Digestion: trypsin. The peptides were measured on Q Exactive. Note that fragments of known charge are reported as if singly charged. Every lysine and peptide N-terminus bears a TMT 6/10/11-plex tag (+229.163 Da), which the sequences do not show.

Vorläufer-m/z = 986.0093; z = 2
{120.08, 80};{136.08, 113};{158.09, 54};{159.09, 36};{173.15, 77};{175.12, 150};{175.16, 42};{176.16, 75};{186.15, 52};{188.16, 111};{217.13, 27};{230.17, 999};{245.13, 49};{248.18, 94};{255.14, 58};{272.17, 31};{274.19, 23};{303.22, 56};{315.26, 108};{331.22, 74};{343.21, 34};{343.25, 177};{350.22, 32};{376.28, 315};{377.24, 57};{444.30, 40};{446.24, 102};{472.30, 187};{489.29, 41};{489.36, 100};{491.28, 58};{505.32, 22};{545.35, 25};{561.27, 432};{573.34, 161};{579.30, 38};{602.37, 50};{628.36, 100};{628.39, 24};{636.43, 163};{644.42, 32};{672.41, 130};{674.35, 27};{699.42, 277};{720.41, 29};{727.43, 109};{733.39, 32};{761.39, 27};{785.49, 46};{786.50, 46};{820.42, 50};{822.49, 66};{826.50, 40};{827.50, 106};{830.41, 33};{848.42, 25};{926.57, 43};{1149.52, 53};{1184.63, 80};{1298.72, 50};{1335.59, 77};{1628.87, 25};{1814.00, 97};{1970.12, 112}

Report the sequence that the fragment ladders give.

Precursor m/z 986.0093 at 2+ works out to 1970.004 Da neutral mass.

Reading the y ions from the C-terminus, with water plus a proton (19.018) as the start:
y1 376.28: +357.26 = K(+229.16)
y2 489.36: +113.08 = L/I
y3 636.43: +147.07 = F
y ion 822.49: +186.06 = tentatively W, or A + D, or E + G, order unknown
MH+ - last y ion: 1148.52 = a stretch of undetermined residues

b-ion series, N-terminus onward, starting at 1.007 (a proton):
b1 331.22: +330.21 = T with the terminal +229.16
b2 446.24: +115.02 = D
b3 561.27: +115.03 = D
b4 674.35: +113.08 = L/I
b5 761.39: +87.04 = S
b6 848.42: +87.03 = S
b8 1149.52: +301.10 = tentatively D + W, order unknown
b ion 1335.59: +186.07 = tentatively W, or A + D, or E + G, order unknown
Gap between the last b ion and the whole peptide (MH+, less water): 617.41 = a stretch of undetermined residues

That gives TDDLSS{301.10}{186.07}FLK; these steps do not settle the rest. Any L could be I.

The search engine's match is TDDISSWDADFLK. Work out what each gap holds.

WD weighs 301.106, for the gap of 301.10.
AD weighs 186.064, for the gap of 186.07.
Calculated mass 1970.004 Da; observed 1970.004 Da.

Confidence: 99%
What each peak is: 230.17 cleaved tag | 561.27 b(3) | 376.28 y(1) | 636.43 y(3) | 446.24 b(2) | 489.36 y(2) | 120.08 imm F | 1335.59 b(10) | 331.22 b(1) | 822.49 y(5) | 303.22 a(1) | 1149.52 b(8) | 820.42 a(6) | 159.09 imm W | 830.41 b(6)-H2O | 733.39 a(5) | 674.35 b(4) | 761.39 b(5) | 848.42 b(6)